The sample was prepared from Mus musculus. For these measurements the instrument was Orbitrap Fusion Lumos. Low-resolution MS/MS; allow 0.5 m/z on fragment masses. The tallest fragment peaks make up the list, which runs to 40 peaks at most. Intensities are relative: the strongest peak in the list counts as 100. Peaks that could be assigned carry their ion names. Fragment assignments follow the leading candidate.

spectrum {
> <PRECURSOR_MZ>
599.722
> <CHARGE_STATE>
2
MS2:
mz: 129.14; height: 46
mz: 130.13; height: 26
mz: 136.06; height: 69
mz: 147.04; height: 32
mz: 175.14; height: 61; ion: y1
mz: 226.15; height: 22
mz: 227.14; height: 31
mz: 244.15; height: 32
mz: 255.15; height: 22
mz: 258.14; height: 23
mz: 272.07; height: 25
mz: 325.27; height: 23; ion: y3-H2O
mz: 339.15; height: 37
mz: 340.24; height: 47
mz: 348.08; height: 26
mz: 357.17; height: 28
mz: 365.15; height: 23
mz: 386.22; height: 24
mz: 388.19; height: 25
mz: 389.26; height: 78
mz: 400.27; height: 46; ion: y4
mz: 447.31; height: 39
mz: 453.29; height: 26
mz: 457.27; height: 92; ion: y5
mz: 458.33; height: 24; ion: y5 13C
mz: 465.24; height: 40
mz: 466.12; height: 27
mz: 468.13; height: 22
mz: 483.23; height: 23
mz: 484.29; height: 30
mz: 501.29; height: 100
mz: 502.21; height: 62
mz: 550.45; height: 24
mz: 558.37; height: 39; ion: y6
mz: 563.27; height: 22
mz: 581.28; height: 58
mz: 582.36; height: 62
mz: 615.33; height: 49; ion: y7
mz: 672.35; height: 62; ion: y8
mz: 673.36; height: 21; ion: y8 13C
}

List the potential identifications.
{"EDS(ph)DGGTGGPAR": 0.99}